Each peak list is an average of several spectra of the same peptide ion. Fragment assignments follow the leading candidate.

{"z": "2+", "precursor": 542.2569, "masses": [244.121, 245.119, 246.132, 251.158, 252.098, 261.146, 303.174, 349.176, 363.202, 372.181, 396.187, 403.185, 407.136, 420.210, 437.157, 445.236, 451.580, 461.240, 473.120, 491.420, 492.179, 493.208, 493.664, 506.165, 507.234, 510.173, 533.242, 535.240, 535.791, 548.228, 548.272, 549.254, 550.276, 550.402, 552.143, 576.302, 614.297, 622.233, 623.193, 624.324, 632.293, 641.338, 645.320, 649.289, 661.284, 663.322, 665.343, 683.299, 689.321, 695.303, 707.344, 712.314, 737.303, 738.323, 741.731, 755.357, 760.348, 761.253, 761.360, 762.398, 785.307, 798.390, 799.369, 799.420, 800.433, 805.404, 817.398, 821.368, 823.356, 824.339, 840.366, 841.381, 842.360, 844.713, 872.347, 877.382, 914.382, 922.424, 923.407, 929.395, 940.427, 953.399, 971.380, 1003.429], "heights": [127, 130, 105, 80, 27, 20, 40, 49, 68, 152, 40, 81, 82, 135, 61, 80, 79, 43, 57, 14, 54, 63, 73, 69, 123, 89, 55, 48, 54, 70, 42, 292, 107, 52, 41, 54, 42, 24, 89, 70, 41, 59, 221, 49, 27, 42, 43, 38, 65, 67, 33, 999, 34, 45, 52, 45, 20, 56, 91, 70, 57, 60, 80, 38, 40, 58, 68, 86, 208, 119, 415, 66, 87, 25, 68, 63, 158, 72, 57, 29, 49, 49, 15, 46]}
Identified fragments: 349.176 [y3 +SSR] | 420.210 [y4 +A] | 549.254 [y5 +E] | 712.314 [y6 +Y] | 840.366 [y7 +Q] | 244.121 [b3 +SGV] | 372.181 [b4 +Q] | 535.240 [b5 +Y] | 245.119 [y2-NH3] | 403.185 [y4-NH3] | 533.242 [precursor-H2O²⁺] | 841.381 [y7 iso1]
Candidates, best first:
1. SGVQYEASSR | 0.99
Mods: none | Elemental formula: C44H70N14O18 | Calculated monoisotopic mass: 1082.4993 Da | Explained intensity: 36% | Order not fixed by the main ion series: S1-V3, S8-R10

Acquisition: The sample was obtained from Zea mays. The method of fragmentation was CID.